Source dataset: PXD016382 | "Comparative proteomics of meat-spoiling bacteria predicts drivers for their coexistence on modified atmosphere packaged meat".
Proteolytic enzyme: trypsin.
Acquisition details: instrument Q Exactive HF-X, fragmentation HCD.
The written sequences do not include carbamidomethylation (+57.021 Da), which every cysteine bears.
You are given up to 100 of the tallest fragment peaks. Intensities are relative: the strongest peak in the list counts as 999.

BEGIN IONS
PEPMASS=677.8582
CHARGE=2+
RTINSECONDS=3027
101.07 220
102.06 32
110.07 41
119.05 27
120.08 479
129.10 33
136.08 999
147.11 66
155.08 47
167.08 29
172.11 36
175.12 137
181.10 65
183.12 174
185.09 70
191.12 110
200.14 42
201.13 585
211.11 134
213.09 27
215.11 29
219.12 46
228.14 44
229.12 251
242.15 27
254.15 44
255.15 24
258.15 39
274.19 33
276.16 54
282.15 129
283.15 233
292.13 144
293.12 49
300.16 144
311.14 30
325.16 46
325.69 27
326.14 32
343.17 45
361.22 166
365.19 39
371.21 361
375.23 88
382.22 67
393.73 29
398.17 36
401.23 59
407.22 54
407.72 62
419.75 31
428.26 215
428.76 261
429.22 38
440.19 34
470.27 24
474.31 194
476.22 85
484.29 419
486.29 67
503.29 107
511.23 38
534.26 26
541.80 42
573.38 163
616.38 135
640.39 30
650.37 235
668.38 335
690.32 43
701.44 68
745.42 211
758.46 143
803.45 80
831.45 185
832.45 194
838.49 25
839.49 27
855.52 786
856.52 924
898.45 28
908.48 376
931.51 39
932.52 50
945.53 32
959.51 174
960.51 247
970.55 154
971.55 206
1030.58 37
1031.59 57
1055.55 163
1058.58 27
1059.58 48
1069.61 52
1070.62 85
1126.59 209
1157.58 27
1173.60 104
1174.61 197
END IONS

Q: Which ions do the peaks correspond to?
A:
- 147.11: y1 +K
- 276.16: y2 +E
- 375.23: y3 +V
- 503.29: y4 +Q
- 616.38: y5 +I
- 745.42: y6 +E
- 908.48: y7 +Y
- 1055.55: y8 +F
- 1126.59: y9 +A
- 229.12: b2 +EV
- 300.16: b3 +A
- 129.10: y1-H2O
- 258.15: y2-H2O
- 211.11: b2-H2O
- 282.15: b3-H2O
- 429.22: b4-H2O
- 102.06: a1
- 201.13: a2
- 440.19: internal FYE
- 470.27: internal EIQV
- 511.23: internal AFYE
- 534.26: internal YEIQ
- 101.07: Q immonium
- 120.08: F immonium
- 136.08: Y immonium

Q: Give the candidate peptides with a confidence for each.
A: EVAFYEIQVEK
Probability: 0.99
Probably co-isolated: RVDIPSYQVDPGQVISVR, charge 3, m/z 676.71; its peaks: y1 175.12, y2 274.19, y3 361.22, b3 371.21, y4 474.31, b4 484.29, y5 573.38, b6 668.38, y6 701.44, y7 758.46, b7 831.45, y8 855.52, b8 959.51, y9 970.55, b9 1058.58, y10 1069.61, b10 1173.60